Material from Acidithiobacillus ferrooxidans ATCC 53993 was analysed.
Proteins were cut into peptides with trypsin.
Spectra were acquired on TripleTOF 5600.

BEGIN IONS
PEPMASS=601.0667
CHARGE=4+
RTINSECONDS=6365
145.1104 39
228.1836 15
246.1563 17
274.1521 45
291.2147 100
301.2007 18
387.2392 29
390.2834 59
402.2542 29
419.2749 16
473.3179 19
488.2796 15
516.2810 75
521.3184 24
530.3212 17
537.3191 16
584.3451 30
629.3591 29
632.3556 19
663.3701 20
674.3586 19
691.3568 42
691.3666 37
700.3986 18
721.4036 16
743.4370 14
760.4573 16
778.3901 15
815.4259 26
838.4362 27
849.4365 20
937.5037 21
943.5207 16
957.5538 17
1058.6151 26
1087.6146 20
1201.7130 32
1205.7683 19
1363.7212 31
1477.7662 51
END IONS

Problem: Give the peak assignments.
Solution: 291.21 = y1 | 390.28 = y2 | 521.32 = y3 | 274.15 = b1 | 387.24 = b2 | 516.28 = b3 | 629.36 = b4 | 700.40 = b5 | 815.43 = b6 | 1087.61 = b7 | 1363.72 = b9 | 1477.77 = b10 | 632.36 = y4-NH3 | 246.16 = a1 | 488.28 = a3 | 145.11 = tag ion

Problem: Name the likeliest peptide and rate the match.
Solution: (+144.10)-EIELADK(+144.10)FENM(+15.99)GAQMVK(+144.10) (confidence 85%); (+144.10)-EIELADK(+144.10)FENMGAQM(+15.99)VK(+144.10) (confidence 15%)
Same sequence; the site is what is uncertain.

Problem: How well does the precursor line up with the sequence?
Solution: The theoretical m/z is 601.0671, which gives an error of -0.7 ppm.

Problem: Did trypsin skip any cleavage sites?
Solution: Yes, 1: after K7.